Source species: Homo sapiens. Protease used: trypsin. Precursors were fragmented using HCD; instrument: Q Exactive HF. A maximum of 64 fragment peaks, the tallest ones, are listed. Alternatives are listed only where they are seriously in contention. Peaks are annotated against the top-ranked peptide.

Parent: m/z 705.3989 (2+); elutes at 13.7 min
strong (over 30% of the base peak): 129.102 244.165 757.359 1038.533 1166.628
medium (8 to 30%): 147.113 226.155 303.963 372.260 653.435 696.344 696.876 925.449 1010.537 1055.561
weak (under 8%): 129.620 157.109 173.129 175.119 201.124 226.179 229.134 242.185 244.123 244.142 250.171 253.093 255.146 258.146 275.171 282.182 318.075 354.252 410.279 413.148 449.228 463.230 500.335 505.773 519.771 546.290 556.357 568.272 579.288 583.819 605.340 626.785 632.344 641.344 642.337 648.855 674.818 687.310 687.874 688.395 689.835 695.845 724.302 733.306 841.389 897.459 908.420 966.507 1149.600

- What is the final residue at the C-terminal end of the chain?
  K, that is, lysine.

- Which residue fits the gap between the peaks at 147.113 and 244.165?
  A gap of 97.052 fits proline (P), residue mass 97.053.

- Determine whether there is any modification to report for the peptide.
  Modifications to report: none.

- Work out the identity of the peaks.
  244.165 [y2], 1166.628 [b11], 129.102 [y1-18], 757.359 [b7], 1038.533 [b10], 653.435 [y6], 226.155 [y2-18], 925.449 [b9], 696.876 [precursor-17(2+)], 372.260 [y3], 147.113 [y1], 1010.537 [a10], 632.344 [b12(2+)], 242.185 [internal LK], 410.279 [internal PALK], 282.182 [internal PAL], 642.337 [b6], 463.230 [b9(2+)], 583.819 [b11(2+)], 605.340 [y11(2+)], 258.146 [b3], 648.855 [y12(2+)], 1149.600 [b11-17], 354.252 [y3-18], 519.771 [b10(2+)], 897.459 [a9], 908.420 [b9-17], 173.129 [a2], 201.124 [b2]

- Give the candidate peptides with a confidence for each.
  LSGNNRDPALKPK (firm)

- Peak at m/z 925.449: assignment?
  At m/z 925.449: b9, corresponding to the first 9 residues (LSGNNRDPA), charge 1+.

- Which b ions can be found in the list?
  b2, b3, b6, b7, b9, b10, b11 and b12.

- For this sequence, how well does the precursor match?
  Compared with the calculated m/z (705.3966), the error amounts to +3.3 ppm.

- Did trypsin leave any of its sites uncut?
  1: after R6.